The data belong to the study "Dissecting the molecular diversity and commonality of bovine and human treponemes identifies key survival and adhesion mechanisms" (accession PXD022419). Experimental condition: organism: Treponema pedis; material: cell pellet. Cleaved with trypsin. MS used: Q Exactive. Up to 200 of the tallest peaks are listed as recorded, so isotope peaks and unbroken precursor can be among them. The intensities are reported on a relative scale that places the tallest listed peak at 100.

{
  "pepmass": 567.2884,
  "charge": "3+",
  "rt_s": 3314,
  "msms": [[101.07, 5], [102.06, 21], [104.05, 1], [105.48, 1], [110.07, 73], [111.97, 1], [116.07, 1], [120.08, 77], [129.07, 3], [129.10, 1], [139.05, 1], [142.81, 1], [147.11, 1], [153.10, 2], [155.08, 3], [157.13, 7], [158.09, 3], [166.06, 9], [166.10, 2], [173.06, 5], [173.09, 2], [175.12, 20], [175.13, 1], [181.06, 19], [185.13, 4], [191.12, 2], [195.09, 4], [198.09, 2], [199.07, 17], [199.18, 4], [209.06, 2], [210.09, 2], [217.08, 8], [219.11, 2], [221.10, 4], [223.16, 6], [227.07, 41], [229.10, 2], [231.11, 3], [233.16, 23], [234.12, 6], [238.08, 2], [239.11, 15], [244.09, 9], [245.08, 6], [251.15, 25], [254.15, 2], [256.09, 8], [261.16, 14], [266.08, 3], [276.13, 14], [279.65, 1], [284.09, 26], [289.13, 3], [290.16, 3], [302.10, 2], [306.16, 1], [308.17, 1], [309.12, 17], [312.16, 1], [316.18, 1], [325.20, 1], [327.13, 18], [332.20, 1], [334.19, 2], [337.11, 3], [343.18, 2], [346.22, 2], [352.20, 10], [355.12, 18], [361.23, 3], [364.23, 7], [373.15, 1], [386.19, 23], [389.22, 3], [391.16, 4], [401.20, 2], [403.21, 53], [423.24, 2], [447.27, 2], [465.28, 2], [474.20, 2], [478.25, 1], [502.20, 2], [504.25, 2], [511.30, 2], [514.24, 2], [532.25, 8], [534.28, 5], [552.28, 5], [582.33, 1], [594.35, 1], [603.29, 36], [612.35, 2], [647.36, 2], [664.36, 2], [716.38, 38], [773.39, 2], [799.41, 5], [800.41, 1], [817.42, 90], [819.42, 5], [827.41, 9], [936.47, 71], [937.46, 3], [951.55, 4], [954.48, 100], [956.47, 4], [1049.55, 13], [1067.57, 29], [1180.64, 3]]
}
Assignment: EDGAFIIHTLAEPMR (confidence 0.99)
Mods: none; Molecular formula: C75H118N20O23S; Monoisotopic mass: 1698.8399 Da; Error: +2.0 ppm; Backbone bonds with an ion: 13 of 14; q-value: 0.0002; Neutral mass: 1698.843 Da
Matched peaks:
ion	m/z
y8	954.48
y7	817.42
imm. F	120.08
imm. H	110.07
y8-H2O	936.47
y3	403.21
b2-H2O	227.07
y6	716.38
y5	603.29
y9	1067.57
b3-H2O	284.09
internal-IH	251.15
y3-NH3	386.19
internal-FI-CO	233.16
a1	102.06
y1	175.12
b4-H2O	355.12
internal-HT	239.11
internal-GAF	276.13
internal-FI	261.16
y9-H2O	1049.55
internal-IHT	352.20
internal-DGA	244.09
y4	532.25
a2	217.08
internal-LA-CO	157.13
internal-IIH	364.23
b2	245.08
internal-IH-CO	223.16
y7-H2O	799.41
internal-DG	173.06
internal-GA-CO	101.07
internal-LA	185.13
internal-HT-H2O	221.10
internal-DGAF	391.16
internal-GA	129.07
y1-NH3	158.09
y8-NH3	937.46
internal-GAFI	389.22
y10	1180.64
y2-NH3	289.13
y11²⁺	664.36
b3	302.10
internal-PM	229.10
internal-AF	219.11
internal-AF-CO	191.12
y4-H2O	514.24
internal-HTLA	423.24
b5-H2O	502.20
internal-IHT-H2O	334.19
internal-FIIH	511.30
internal-IIHT	465.28
y2	306.16
imm. M	104.05
internal-AFI	332.20